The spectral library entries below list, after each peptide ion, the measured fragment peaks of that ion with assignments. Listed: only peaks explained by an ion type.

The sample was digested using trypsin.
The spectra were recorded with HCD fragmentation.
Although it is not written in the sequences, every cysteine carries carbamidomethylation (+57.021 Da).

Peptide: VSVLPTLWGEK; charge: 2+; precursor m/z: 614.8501
peak_mz=147.113, rel_int=8, id=y1
peak_mz=159.092, rel_int=6, id=imm. W
peak_mz=159.113, rel_int=10, id=a2
peak_mz=169.097, rel_int=7, id=b2-H2O
peak_mz=171.113, rel_int=1, id=internal PT-CO
peak_mz=181.097, rel_int=3, id=internal PT-H2O
peak_mz=183.150, rel_int=2, id=internal LP-CO
peak_mz=185.165, rel_int=7, id=internal VL-CO
peak_mz=187.108, rel_int=18, id=b2
peak_mz=187.144, rel_int=1, id=internal TL-CO
peak_mz=197.128, rel_int=1, id=internal TL-H2O
peak_mz=199.108, rel_int=4, id=internal PT
peak_mz=211.144, rel_int=2, id=internal LP
peak_mz=213.160, rel_int=4, id=internal VL
peak_mz=215.139, rel_int=1, id=internal TL
peak_mz=258.145, rel_int=3, id=y2-H2O
peak_mz=268.165, rel_int=55, id=b3-H2O
peak_mz=276.155, rel_int=1, id=y2
peak_mz=286.176, rel_int=14, id=b3
peak_mz=294.181, rel_int=5, id=internal LPT-H2O
peak_mz=300.192, rel_int=3, id=internal SVL
peak_mz=312.192, rel_int=6, id=internal LPT
peak_mz=333.176, rel_int=9, id=y3
peak_mz=415.724, rel_int=13, id=y7^2
peak_mz=472.270, rel_int=1, id=y8^2
peak_mz=498.271, rel_int=5, id=internal PTLW
peak_mz=519.256, rel_int=20, id=y4
peak_mz=555.297, rel_int=2, id=internal PTLWG
peak_mz=597.363, rel_int=2, id=b6
peak_mz=632.342, rel_int=8, id=y5
peak_mz=684.334, rel_int=6, id=internal PTLWGE
peak_mz=733.386, rel_int=8, id=y6
peak_mz=812.431, rel_int=5, id=y7-H2O
peak_mz=830.441, rel_int=100, id=y7
peak_mz=925.509, rel_int=1, id=y8-H2O
peak_mz=943.526, rel_int=20, id=y8
peak_mz=1042.594, rel_int=10, id=y9
peak_mz=1129.624, rel_int=9, id=y10
Assignment confidence: 0.99

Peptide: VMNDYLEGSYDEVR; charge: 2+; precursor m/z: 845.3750
peak_mz=175.119, rel_int=23, id=y1
peak_mz=202.081, rel_int=5, id=internal ND-CO
peak_mz=203.121, rel_int=52, id=a2
peak_mz=230.077, rel_int=19, id=internal ND
peak_mz=231.115, rel_int=25, id=b2
peak_mz=243.133, rel_int=3, id=internal LE
peak_mz=246.091, rel_int=7, id=internal MN
peak_mz=274.187, rel_int=23, id=y2
peak_mz=279.097, rel_int=5, id=internal DY
peak_mz=345.159, rel_int=5, id=b3
peak_mz=361.116, rel_int=26, id=internal MND
peak_mz=393.139, rel_int=31, id=internal NDY
peak_mz=403.230, rel_int=28, id=y3
peak_mz=460.187, rel_int=14, id=b4
peak_mz=506.223, rel_int=4, id=internal NDYL
peak_mz=518.252, rel_int=5, id=y4
peak_mz=595.258, rel_int=5, id=a5
peak_mz=623.251, rel_int=4, id=b5
peak_mz=681.321, rel_int=14, id=y5
peak_mz=825.374, rel_int=95, id=y7
peak_mz=936.405, rel_int=20, id=y8-H2O
peak_mz=954.415, rel_int=100, id=y8
peak_mz=1067.501, rel_int=88, id=y9
peak_mz=1230.564, rel_int=41, id=y10
peak_mz=1345.588, rel_int=20, id=y11
peak_mz=1459.638, rel_int=24, id=y12
peak_mz=1460.636, rel_int=32, id=y12+i
Assignment confidence: 0.99

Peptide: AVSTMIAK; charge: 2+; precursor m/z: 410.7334
peak_mz=143.118, rel_int=100, id=a2
peak_mz=147.112, rel_int=20, id=y1
peak_mz=161.091, rel_int=1, id=internal ST-CO
peak_mz=171.076, rel_int=2, id=internal ST-H2O
peak_mz=171.112, rel_int=25, id=b2
peak_mz=187.107, rel_int=2, id=internal VS
peak_mz=189.086, rel_int=5, id=internal ST
peak_mz=200.139, rel_int=2, id=y2-H2O
peak_mz=201.123, rel_int=9, id=y2-NH3
peak_mz=205.100, rel_int=1, id=internal TM-CO
peak_mz=217.137, rel_int=5, id=internal MI-CO
peak_mz=218.149, rel_int=25, id=y2
peak_mz=233.095, rel_int=2, id=internal TM
peak_mz=245.131, rel_int=2, id=internal MI
peak_mz=258.143, rel_int=2, id=b3
peak_mz=302.116, rel_int=34, id=internal STM-H2O
peak_mz=316.168, rel_int=1, id=internal MIA
peak_mz=320.126, rel_int=22, id=internal STM
peak_mz=325.680, rel_int=2, id=y6^2
peak_mz=331.233, rel_int=12, id=y3
peak_mz=359.193, rel_int=4, id=b4
peak_mz=433.211, rel_int=11, id=internal STMI
peak_mz=462.274, rel_int=10, id=y4
peak_mz=563.319, rel_int=7, id=y5
peak_mz=632.345, rel_int=2, id=y6-H2O
peak_mz=650.352, rel_int=80, id=y6
peak_mz=749.418, rel_int=4, id=y7
Assignment confidence: 0.99

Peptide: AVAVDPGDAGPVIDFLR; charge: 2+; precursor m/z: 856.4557
peak_mz=143.118, rel_int=28, id=a2
peak_mz=155.081, rel_int=2, id=internal PG
peak_mz=169.133, rel_int=2, id=internal PV-CO
peak_mz=171.113, rel_int=47, id=b2
peak_mz=175.118, rel_int=12, id=y1
peak_mz=185.092, rel_int=3, id=internal DP-CO
peak_mz=187.108, rel_int=2, id=internal VD-CO
peak_mz=197.127, rel_int=4, id=internal PV
peak_mz=201.123, rel_int=4, id=internal ID-CO
peak_mz=213.086, rel_int=2, id=internal DP
peak_mz=215.102, rel_int=2, id=internal VD
peak_mz=226.118, rel_int=2, id=internal AGP
peak_mz=229.118, rel_int=4, id=internal ID
peak_mz=242.150, rel_int=54, id=b3
peak_mz=244.091, rel_int=2, id=internal GDA
peak_mz=270.109, rel_int=16, id=internal DPG
peak_mz=286.140, rel_int=25, id=internal AVD
peak_mz=310.213, rel_int=4, id=internal PVI
peak_mz=313.223, rel_int=9, id=a4
peak_mz=325.186, rel_int=2, id=internal AGPV
peak_mz=341.145, rel_int=7, id=internal PGDA
peak_mz=341.217, rel_int=4, id=b4
peak_mz=385.137, rel_int=3, id=internal DPGD
peak_mz=435.270, rel_int=23, id=y3
peak_mz=456.246, rel_int=3, id=b5
peak_mz=550.301, rel_int=7, id=y4
peak_mz=619.828, rel_int=4, id=y12-H2O^2
peak_mz=628.836, rel_int=29, id=y12^2
peak_mz=663.381, rel_int=3, id=y5
peak_mz=841.494, rel_int=3, id=y7-H2O
peak_mz=859.505, rel_int=24, id=y7
peak_mz=916.522, rel_int=32, id=y8
peak_mz=987.557, rel_int=30, id=y9
peak_mz=1102.591, rel_int=8, id=y10
peak_mz=1159.611, rel_int=12, id=y11
peak_mz=1256.663, rel_int=100, id=y12
peak_mz=1371.692, rel_int=23, id=y13
Assignment confidence: 0.99